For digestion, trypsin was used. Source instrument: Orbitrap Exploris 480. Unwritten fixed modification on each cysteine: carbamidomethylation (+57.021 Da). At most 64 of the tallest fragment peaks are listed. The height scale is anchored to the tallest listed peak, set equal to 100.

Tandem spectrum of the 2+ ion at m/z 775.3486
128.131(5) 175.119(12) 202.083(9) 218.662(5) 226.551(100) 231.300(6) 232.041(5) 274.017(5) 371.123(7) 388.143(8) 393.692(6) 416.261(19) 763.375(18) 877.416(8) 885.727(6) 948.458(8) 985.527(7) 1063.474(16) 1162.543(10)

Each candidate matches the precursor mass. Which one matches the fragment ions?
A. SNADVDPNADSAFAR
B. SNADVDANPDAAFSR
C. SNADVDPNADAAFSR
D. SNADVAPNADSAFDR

The answer is B, SNADVDANPDAAFSR. Ion types: b and y; matched: 6 for A, 8 for B, 6 for C and 5 for D.

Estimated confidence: firm
Assignments:
175.119,y1
202.083,b2
371.123,b4-NH3
388.143,b4
763.375,y7
877.416,y8
948.458,y9
1063.474,y10
1162.543,y11